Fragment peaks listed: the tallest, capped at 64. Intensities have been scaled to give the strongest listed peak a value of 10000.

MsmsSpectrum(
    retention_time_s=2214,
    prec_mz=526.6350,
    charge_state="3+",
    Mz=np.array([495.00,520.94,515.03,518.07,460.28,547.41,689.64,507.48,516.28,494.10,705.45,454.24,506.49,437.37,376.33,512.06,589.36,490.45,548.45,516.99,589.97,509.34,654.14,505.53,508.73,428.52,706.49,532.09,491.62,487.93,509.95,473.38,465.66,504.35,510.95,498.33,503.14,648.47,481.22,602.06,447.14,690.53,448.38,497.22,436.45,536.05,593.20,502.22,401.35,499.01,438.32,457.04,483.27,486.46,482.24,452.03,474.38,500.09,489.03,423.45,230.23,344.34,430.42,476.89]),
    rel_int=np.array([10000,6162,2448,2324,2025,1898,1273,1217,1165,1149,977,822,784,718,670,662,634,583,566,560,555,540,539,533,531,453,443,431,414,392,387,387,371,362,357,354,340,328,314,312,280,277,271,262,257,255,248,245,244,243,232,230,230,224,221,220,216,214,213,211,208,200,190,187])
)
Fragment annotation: 376.33 = y1 | 490.45 = y2 | 547.41 = y3 | 648.47 = y4 | 705.45 = y5 | 689.64 = y9 2+ | 460.28 = y9 3+ | 507.48 = b8-H2O 2+ | 516.28 = b5 or b8 2+ | 520.94 = parent-H2O 3+ | 548.45 = y3 iso1 | 706.49 = y5 iso1
Leading candidate: VTAEDK[TMT6plex]GTGNK[TMT6plex] (confidence 99%)
Mods: a TMT 6/10/11-plex tag on K6 and a TMT 6/10/11-plex tag on K11
Precursor mass error: +0.3 ppm
Bonds covered: 6 of 10
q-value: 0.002
From protein: Endoplasmic reticulum chaperone BiP (Hspa5, P20029)
Species: Mus musculus
Precursor neutral mass: 1576.883 Da
Order taken from the database: V1-T2, A3-K6

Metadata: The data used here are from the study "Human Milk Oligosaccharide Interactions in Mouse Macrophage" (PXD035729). Sample source (organism): Mus musculus. Experimental condition: strain: RAW 264.7; material: macrophage cells; extract: streptavidin enrichment of probe-crosslinked proteins. The digestion used trypsin. Fragmentation = CID. Fragment tolerance: 0.5 m/z.